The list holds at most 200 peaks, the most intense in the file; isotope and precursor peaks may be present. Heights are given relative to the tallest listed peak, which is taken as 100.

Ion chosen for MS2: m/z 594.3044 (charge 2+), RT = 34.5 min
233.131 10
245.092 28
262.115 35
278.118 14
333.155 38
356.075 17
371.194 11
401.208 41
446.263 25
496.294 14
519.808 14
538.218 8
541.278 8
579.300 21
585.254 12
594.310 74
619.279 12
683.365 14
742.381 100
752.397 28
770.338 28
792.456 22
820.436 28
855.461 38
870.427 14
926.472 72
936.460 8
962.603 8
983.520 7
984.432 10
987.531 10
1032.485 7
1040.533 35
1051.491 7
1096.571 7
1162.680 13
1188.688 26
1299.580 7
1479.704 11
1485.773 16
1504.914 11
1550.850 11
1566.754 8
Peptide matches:
* FNAIYGDIFK (prob. 0.99)
PTMs: none
Formula: C58H82N12O15
Theoretical neutral mass: 1186.6023 Da
Bond coverage: 5 of 9
Residues the ladder does not order: G6-K10
Interpreted peaks: y5 (579.300), y6 (742.381), y7 (855.461), y8 (926.472), y9 (1040.533), b2 (262.115), b3 (333.155), b2-NH3 (245.092), parent^2 (594.310)

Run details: The sample under study is from Klebsiella pneumoniae subsp. pneumoniae KP5-1. Proteins were proteolysed with trypsin. The data come from TripleTOF 5600.